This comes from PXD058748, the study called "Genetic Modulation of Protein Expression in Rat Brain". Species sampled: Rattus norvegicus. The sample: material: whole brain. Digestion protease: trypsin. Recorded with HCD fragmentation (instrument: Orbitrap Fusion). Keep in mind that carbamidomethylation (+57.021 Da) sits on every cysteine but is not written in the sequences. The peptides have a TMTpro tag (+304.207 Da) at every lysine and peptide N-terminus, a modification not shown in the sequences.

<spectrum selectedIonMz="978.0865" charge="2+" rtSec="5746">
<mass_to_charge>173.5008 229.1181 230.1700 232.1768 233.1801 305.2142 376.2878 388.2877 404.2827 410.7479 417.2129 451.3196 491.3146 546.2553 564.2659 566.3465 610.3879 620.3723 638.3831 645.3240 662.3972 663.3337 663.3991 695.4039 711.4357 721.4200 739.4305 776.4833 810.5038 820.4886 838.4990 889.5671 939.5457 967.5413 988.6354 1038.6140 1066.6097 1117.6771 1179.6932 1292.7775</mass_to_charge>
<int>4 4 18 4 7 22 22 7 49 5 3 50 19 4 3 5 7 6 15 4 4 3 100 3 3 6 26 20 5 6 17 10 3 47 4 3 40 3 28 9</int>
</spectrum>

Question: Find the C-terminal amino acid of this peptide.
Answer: Lysine (K).

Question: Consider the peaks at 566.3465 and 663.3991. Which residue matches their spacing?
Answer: The two peaks differ by 97.0526; this matches proline (P), residue mass 97.0528.

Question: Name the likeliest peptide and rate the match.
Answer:
- VSFTVEVLLPDK 0.99

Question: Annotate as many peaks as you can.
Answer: int(VE) 229.12; cleaved tag 305.21; a1 376.29; b1 404.28; y1 451.32; b2 491.31; y2 566.35; a3 610.39; b3-H2O 620.37; b3 638.38; y3 663.40; a4 711.44; b4-H2O 721.42; b4 739.43; y4 776.48; a5 810.50; b5-H2O 820.49; b5 838.50; y5 889.57; a6 939.55; b6 967.54; y6 988.64; a7 1038.61; b7 1066.61; y7 1117.68; b8 1179.69; b9 1292.78

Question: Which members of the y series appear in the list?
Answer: y1, y2, y3, y4, y5, y6 and y7.